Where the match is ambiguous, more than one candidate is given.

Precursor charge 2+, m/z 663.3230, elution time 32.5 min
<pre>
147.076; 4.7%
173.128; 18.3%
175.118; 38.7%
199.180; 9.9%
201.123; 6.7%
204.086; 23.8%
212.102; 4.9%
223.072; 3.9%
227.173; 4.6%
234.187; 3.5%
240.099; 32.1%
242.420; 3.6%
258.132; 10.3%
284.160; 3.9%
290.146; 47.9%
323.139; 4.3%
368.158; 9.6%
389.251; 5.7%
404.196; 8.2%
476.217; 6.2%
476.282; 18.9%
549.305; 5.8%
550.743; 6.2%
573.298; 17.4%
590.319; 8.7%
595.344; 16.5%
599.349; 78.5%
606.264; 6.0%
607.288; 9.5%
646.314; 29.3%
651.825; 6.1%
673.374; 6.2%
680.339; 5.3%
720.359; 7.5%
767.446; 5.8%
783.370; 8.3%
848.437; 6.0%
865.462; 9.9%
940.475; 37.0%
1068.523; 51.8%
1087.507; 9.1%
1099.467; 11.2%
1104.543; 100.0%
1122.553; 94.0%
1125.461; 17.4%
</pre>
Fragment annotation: [(175.118, "y1"), (290.146, "y2"), (476.217, "y4"), (646.314, "y6"), (783.370, "y7"), (1099.467, "y10"), (227.173, "b2"), (680.339, "b6"), (199.180, "a2")]
Ranking:
1. LLSDNHGLADDR (prob. 98%)
Modifications: none
Formula: C54H88N18O21
Calculated mass: 1324.6371 Da
Matched intensity: 20%
Bond coverage: 6 of 11
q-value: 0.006
Neutral mass: 1324.631 Da
Residues the ladder does not order: S3-N5, G7-L8, A9-D10

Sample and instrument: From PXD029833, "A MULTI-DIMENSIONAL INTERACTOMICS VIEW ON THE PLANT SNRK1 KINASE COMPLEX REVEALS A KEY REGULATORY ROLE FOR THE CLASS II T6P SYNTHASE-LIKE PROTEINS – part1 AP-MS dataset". Material from Arabidopsis thaliana was analysed. GSrhino tag affinity purification on IgG magnetic beads from total protein extracts (some with DSP cross-linking or digitonin, or TAP), on-bead or in-solution Trypsin/Lys-C digestion, label-free LC-MS/MS on LTQ Orbitrap Velos or Q Exactive. Proteins were cut into peptides with trypsin.